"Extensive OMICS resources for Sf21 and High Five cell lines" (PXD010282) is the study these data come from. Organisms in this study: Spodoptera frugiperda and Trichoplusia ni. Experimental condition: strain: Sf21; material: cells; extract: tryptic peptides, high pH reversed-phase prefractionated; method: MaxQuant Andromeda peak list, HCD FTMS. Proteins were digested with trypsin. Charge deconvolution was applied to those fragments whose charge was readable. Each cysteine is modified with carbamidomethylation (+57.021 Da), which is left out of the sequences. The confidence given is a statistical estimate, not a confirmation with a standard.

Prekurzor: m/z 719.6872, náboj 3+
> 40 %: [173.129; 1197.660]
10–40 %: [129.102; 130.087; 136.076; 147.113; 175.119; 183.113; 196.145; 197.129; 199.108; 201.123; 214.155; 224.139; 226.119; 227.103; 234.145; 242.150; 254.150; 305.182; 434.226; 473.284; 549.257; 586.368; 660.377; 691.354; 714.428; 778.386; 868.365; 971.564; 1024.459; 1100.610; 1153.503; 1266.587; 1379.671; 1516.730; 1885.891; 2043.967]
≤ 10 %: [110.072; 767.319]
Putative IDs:
* ISAGPQSHILEGVTW[+31.9898]DEASK (very likely, 90%)
PTMs: dioxidation on W15; Elemental formula: C93H145N25O34; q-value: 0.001; Order taken from the database: G4-S7, G12-V13
Interpreted peaks: {"H immonium": 110.072, "y1-18": 129.102, "y1-17": 130.087, "y1": 147.113, "a2": 173.129, "b2-18": 183.113, "b2": 201.123, "internal PQ": 226.119, "y2": 234.145, "b3-18": 254.150, "y3": 305.182, "y4": 434.226, "y5": 549.257, "y6": 767.319, "b8": 778.386, "y7": 868.365, "y9": 1024.459, "y10": 1153.503, "y11": 1266.587, "y12": 1379.671, "y13": 1516.730, "y17": 1885.891, "y19": 2043.967}